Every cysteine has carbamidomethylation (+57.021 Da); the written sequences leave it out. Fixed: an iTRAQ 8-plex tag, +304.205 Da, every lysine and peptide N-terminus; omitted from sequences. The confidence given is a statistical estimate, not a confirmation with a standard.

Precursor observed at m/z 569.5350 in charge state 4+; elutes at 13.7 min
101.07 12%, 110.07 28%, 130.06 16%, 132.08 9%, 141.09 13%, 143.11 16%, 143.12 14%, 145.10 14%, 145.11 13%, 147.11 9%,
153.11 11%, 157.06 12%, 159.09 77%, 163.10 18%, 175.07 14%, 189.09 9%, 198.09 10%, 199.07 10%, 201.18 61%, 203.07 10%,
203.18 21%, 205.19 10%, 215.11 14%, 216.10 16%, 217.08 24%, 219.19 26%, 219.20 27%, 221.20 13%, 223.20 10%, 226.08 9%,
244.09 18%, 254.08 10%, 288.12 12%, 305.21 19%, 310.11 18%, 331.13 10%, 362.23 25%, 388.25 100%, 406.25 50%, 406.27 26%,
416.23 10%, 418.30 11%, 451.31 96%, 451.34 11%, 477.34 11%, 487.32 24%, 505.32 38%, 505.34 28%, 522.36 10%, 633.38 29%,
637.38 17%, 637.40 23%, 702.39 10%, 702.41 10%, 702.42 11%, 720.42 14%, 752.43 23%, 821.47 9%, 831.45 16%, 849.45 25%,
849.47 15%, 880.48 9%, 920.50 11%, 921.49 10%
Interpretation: TVQSEAVDSSSQDWK (near certain)
Precursor error: -21.1 ppm | Explained intensity: 34% | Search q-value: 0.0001 | Protein match: RNA helicase (Ahy_B04g071986, A0A444ZM60) | Location: 93-107 | Precursor neutral mass: 2274.111 Da
Assigned peaks: {"451.31": "y1", "637.40": "y2", "752.43": "y3", "880.48": "y4", "406.25": "b1", "633.38": "b3", "720.42": "b4", "849.47": "b5", "920.50": "b6", "487.32": "b2-H2O", "702.41": "b4-H2O", "831.45": "b5-H2O", "477.34": "a2", "821.47": "a5", "288.12": "SEA internal", "331.13": "SQD internal", "101.07": "imm(Q)", "159.09": "imm(W)"}

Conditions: The sample is from Arachis hypogaea. The digestion used trypsin. The instrument was TripleTOF 5600.